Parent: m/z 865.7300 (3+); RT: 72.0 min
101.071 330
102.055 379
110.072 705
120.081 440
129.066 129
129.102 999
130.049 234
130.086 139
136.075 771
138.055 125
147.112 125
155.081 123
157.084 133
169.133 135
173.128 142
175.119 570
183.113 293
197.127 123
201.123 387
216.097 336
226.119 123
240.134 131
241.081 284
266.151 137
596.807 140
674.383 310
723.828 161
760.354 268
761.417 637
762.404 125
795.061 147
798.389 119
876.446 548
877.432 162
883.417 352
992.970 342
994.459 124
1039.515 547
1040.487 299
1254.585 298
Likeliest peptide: [+42.0106]-SEARKGPDEAEESQYDSGIESLR (prob. 90%)
PTMs: acetylation on the N-terminus | Precursor mass error: -1.9 ppm | Share of listed intensity explained: 56% | Backbone bonds with an ion: 8 of 22 | Stretches of unproven order: E2-D8, E9-E12, S13-Q14, G18-L22
Ions assigned: 101.071: Imm-Q, 102.055: a(1)+, 130.049: b(1)+, 136.075: Imm-Y, 155.081: internal GP, 173.128: internal SL-CO, 175.119: y(1)+, 183.113: internal SL-H2O, 201.123: internal SL, 216.097: internal SQ, 241.081: b(2)-H2O+, 674.383: y(6)+, 761.417: y(7)+, 876.446: y(8)+, 883.417: b(8)+, 994.459: b(9)-H2O+, 1039.515: y(9)+, 1254.585: y(11)+

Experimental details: The sample was taken from Homo sapiens. Ions fragmented via HCD.